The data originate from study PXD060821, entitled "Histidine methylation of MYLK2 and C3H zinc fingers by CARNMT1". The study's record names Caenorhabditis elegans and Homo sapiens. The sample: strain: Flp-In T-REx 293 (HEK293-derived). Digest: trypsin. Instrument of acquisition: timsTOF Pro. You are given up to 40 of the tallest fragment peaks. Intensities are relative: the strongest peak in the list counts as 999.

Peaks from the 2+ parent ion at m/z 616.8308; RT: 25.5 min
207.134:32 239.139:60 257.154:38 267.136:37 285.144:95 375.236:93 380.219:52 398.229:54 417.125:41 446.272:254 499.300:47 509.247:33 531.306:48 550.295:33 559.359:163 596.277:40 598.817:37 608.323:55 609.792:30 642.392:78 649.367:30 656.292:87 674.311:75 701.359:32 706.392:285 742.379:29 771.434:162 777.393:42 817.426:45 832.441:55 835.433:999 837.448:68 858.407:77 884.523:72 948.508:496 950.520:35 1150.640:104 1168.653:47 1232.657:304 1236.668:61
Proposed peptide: [+42.0106]-ELIEM[+15.9949]LAISR [85%]
Modifications: acetylation on the N-terminus and oxidation on M5
Chemical formula: C53H93N13O18S
Theoretical neutral mass: 1231.6482 Da
Share of listed intensity explained: 79%
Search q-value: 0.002
Order not shown by the fragments: I8-R10
Explained peaks:
207.134 32 ?
239.139 60 ?
257.154 38 a2
267.136 37 b2-H2O
285.144 95 b2
375.236 93 y3
380.219 52 b3-H2O
398.229 54 b3
417.125 41 ?
446.272 254 y4
499.300 47 ?
509.247 33 ?
531.306 48 y9^2
550.295 33 ?
559.359 163 y5
596.277 40 ?
598.817 37 ?
608.323 55 prec-NH3^2
609.792 30 ?
642.392 78 y6-CH4SO
649.367 30 ?
656.292 87 b5-H2O
674.311 75 b5
701.359 32 ?
706.392 285 y6
742.379 29 ?
771.434 162 y7-CH4SO
777.393 42 ?
817.426 45 y7-H2O
832.441 55 ?
835.433 999 y7
837.448 68 ?
858.407 77 ?
884.523 72 y8-CH4SO
948.508 496 y8
950.520 35 ?
1150.640 104 ?
1168.653 47 ?
1232.657 304 prec
1236.668 61 ?